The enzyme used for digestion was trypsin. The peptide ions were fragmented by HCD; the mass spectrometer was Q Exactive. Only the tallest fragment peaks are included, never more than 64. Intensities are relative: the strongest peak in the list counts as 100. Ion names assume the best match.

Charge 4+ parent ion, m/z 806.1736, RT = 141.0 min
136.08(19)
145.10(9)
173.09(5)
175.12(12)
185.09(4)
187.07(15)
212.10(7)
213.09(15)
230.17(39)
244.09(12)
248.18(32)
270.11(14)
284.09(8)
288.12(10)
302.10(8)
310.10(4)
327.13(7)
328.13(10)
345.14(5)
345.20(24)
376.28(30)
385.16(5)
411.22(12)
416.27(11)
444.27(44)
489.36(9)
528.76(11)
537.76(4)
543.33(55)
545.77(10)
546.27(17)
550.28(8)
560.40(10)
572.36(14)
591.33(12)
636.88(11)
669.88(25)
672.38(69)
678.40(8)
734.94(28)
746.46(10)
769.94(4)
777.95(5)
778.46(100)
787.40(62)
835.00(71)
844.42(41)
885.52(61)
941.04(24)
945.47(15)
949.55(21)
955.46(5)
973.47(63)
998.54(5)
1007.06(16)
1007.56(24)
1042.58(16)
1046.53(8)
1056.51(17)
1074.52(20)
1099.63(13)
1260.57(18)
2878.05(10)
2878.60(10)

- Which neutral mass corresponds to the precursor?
  In daltons, 3220.665, from (m/z − 1.00728) × 4.

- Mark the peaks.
  376.28: y1 +K[TMT6plex] | 489.36: y2 +L | 560.40: y3 +A | 746.46: y5 +GE | 572.36: y8 2+ +QLR | 636.88: y9 2+ +E | 345.20: b1 +[TMT6plex]-D | 444.27: b2 +V | 543.33: b3 +V | 672.38: b4 +E | 787.40: b5 +N[Deamidated] | 844.42: b6 +G | 973.47: b7 +E | 1074.52: b8 +T | 1260.57: b10 +AD | 955.46: b7-H2O | 1056.51: b8-H2O | 416.27: a2 | 945.47: a7 | 1046.53: a8 | 145.10: int TA-CO | 173.09: int TA | 187.07: int GE | 244.09: int DQ | 270.11: int GET-H2O | 284.09: int EN[Deamidated]G-H2O | 288.12: int GET | 302.10: int EN[Deamidated]G | 327.13: int DQT-H2O | 345.14: int DQT | 230.17: intact tag

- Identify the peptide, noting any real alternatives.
  [TMT6plex]-DVVEN[Deamidated]GETADQTLSLM[Oxidation]EQLRGEALK[TMT6plex] - 0.99

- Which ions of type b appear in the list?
  b1, b2, b3, b4, b5, b6, b7, b8 and b10.

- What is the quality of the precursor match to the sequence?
  Taking 806.1707 as the calculated m/z, the error equals +3.5 ppm.

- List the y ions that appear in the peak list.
  y1, y2, y3, y5, y8 and y9.